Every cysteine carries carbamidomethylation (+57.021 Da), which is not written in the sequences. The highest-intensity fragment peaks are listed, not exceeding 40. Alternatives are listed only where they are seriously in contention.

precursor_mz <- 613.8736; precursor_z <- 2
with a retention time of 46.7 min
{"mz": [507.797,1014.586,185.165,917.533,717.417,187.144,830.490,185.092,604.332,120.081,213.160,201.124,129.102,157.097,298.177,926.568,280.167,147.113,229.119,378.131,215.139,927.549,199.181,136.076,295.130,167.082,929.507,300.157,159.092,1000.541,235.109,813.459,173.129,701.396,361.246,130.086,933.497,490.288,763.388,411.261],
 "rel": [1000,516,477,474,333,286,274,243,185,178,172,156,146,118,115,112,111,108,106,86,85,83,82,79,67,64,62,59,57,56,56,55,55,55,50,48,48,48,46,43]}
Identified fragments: 147.11 y1 +K, 361.25 y3 +TL, 490.29 y4 +E, 604.33 y5 +N, 717.42 y6 +I, 917.53 y8 +SI, 1014.59 y9 +P, 507.80 y9 2+, 213.16 b2 +VL, 129.10 y1-H2O, 130.09 y1-NH3, 185.17 a2, 157.10 internal PS-CO, 167.08 internal PS-H2O, 173.13 internal SI-CO, 185.09 internal PS, 187.14 internal TL-CO, 201.12 internal SI, 215.14 internal TL, 280.17 internal LPS-H2O, 298.18 internal LPS, 411.26 internal LPSI
Best candidate: VLPSIINETLK [99%]
Formula: C56H99N13O17
Error: +3.6 ppm
Matched intensity: 76%
Bond coverage: 7 of 10
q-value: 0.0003
Precursor neutral mass: 1225.733 Da
Residues whose order the peaks leave open: V1-L2, S4-I5, T9-L10

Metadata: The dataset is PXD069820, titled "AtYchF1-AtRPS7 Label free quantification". Sample organism: Arabidopsis thaliana. Proteolysis: trypsin. Instrument = Orbitrap Fusion Lumos; fragmentation = HCD.